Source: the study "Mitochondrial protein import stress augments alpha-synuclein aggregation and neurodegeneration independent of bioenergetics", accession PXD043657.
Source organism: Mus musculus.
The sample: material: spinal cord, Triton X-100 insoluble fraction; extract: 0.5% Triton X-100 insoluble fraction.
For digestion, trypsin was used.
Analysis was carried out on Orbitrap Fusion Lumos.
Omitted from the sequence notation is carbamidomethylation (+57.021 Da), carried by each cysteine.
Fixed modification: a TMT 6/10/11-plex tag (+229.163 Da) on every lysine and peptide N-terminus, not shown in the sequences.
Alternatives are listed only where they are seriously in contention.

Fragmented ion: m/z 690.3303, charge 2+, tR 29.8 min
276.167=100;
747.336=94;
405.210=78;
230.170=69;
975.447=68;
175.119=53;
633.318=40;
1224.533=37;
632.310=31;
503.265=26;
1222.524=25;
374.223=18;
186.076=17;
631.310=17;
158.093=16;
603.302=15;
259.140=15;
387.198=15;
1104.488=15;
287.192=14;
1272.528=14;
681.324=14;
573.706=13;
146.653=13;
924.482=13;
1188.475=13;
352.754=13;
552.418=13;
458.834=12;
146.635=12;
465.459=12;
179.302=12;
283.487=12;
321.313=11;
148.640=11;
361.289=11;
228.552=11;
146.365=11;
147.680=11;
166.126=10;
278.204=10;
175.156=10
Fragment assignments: 276.167 (y2); 747.336 (b5); 405.210 (y3); 230.170 (whole tag); 975.447 (b7); 175.119 (y1); 633.318 (y5); 632.310 (b4); 503.265 (b3); 374.223 (b2); 158.093 (y1-NH3); 259.140 (y2-NH3); 387.198 (y3-H2O); 1104.488 (b8); 287.192 (b1); 681.324 (precursor-H2O++)
Call: GSEEN(deam)LDETR
Probability correct: 99%
Also possible: none close
PTMs: deamidation on N5 | Formula: C52[13C]4H91N14[15N]O25 | Calculated monoisotopic mass: 1378.6415 Da | Mass error: +3.3 ppm | Explained intensity: 65% | Backbone bonds with an ion: 8 of 9 | Protein match: Alpha-adducin (Add1, Q9QYC0) | Observed mass: 1378.646 Da